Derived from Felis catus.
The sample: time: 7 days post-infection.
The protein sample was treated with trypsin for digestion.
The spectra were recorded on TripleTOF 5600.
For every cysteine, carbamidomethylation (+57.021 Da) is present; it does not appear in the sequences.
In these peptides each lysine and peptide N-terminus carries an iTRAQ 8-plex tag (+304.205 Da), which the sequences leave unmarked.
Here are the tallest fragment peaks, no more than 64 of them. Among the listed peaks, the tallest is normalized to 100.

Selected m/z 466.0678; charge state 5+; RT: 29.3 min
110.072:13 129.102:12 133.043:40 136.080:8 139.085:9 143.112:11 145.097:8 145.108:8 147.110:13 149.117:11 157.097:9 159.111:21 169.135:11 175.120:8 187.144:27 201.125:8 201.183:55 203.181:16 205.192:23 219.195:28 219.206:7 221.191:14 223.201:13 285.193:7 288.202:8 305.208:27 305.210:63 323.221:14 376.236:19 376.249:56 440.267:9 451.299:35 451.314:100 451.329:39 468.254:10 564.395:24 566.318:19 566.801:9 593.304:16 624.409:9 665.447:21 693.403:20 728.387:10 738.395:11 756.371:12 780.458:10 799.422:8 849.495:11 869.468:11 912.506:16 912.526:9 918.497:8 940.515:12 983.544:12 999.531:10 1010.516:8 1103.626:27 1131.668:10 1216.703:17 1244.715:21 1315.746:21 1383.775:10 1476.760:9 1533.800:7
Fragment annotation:
451.314: y1 +K
564.395: y2 +I
665.447: y3 +T
376.249: b1 +A
593.304: b3 +CG
468.254: b6++ +VSR
566.318: b8++ +PV
1244.715: b9 +I
1315.746: b10 +A
738.395: b11++ +C
133.043: imm(C(cam))
305.210: whole tag
Ranking: {"ACGVSRPVIACSVTIK": "99%"}
Elemental formula: C86[13C]14H176N28[15N]2O28S2 | Calculated monoisotopic mass: 2325.3122 Da | Intensity explained: 35% | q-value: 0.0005 | From protein: NHP2-like protein 1 (SNU13, A0ABI7ZC32) | Residues the ladder does not order: C2-G3, V4-R6, P7-V8, S12-V13